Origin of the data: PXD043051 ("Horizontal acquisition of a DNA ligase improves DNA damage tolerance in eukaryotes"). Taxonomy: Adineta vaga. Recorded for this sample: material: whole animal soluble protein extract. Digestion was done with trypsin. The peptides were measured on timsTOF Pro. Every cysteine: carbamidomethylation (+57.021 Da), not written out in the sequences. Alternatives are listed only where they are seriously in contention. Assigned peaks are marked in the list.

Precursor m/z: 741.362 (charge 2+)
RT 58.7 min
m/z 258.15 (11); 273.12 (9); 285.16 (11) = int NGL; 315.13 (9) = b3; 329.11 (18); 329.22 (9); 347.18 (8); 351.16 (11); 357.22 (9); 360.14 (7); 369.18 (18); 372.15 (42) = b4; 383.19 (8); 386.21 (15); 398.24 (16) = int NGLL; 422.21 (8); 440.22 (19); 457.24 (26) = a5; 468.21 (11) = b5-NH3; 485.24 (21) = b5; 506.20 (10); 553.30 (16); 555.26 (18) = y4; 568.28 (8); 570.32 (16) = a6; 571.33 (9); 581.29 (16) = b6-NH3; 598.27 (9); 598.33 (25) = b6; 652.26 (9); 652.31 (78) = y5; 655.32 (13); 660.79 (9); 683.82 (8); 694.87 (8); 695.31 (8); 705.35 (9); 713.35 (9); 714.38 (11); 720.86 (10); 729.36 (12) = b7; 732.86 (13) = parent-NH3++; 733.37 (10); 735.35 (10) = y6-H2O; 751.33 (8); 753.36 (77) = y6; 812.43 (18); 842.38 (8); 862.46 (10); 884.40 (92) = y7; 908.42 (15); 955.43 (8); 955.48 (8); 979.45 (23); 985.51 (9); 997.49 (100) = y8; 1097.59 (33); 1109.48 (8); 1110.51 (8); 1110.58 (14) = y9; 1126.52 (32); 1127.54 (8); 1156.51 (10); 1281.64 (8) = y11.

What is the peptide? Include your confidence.
1. AENGLLMTPCFTK | 0.99

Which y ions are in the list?
y4, y5, y6, y7, y8, y9 and y11.

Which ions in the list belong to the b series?
b3, b4, b5, b6 and b7.